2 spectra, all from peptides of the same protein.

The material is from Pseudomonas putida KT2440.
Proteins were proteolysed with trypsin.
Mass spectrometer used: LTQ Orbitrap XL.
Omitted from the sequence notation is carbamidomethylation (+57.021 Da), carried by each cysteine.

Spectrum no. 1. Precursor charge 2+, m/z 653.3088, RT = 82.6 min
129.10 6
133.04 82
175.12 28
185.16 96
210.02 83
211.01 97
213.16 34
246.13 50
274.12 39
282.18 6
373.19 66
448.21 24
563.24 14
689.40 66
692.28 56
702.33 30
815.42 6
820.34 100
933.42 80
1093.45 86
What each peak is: Imm-C(cam) at 133.04 | y1 at 175.12 | a2 at 185.16 | b2 at 213.16 | internal LC-CO at 246.13 | internal LC at 274.12 | b3 at 373.19 | y4 at 448.21 | y5 at 563.24 | y6 at 692.28 | y7 at 820.34 | y8 at 933.42 | y9 at 1093.45
Top candidate: VLCLQEDSADR
Confidence: 0.99
Runners-up: none in contention

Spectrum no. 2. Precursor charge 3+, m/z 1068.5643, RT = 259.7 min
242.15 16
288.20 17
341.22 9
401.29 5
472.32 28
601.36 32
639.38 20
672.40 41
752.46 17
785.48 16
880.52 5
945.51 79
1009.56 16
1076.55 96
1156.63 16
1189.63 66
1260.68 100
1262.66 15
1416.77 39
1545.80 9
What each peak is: b3 at 242.15 | y2 at 288.20 | b4 at 341.22 | y3 at 401.29 | y4 at 472.32 | y5 at 601.36 | b7 at 639.38 | y6 at 672.40 | b8 at 752.46 | y7 at 785.48 | b9 at 880.52 | y8 at 945.51 | b10 at 1009.56 | y9 at 1076.55 | b11 at 1156.63 | y10 at 1189.63 | y11 at 1260.68 | y13 at 1416.77 | y14 at 1545.80
Top candidate: AGIVQGLLQEFSLSSQEGVALMCLAEALLR
Confidence: 0.99
Runners-up: none in contention

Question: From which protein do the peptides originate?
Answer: Bifunctional protein PutA (putA, Q88D80).

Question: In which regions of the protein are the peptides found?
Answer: AGIVQGLLQEFSLSSQEGVALMCLAEALLR (143-172), VLCLQEDSADR (920-930).

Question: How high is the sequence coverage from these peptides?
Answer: 41 of 1317 residues covered (3%).